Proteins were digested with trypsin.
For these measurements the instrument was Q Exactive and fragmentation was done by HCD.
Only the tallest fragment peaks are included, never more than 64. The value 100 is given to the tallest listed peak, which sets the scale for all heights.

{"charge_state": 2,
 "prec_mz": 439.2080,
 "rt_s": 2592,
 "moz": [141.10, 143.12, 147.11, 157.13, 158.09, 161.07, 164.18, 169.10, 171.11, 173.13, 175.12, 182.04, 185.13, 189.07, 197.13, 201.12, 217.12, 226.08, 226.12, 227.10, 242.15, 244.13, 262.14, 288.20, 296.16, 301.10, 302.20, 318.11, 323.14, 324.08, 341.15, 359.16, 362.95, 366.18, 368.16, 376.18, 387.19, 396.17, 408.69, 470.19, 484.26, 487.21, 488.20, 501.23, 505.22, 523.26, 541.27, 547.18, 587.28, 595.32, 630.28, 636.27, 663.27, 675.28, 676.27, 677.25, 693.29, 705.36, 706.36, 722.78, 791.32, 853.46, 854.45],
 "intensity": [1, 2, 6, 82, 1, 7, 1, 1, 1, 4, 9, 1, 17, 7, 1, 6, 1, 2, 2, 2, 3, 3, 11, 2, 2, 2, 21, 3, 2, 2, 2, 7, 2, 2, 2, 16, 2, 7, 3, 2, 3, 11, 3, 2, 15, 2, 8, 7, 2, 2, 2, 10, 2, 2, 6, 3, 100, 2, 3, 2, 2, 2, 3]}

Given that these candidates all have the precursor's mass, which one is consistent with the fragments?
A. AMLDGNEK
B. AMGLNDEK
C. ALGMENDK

C.

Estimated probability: 99%
Peak annotations: 143.12 -> int LG-CO | 147.11 -> y1 | 157.13 -> a2 | 161.07 -> int GM-CO | 171.11 -> int LG | 185.13 -> b2 | 189.07 -> int GM | 242.15 -> b3 | 244.13 -> y2-H2O | 262.14 -> y2 | 318.11 -> int GME | 359.16 -> y3-NH3 | 376.18 -> y3 | 487.21 -> y4-H2O | 488.20 -> y4-NH3 | 505.22 -> y4 | 636.27 -> y5 | 693.29 -> y6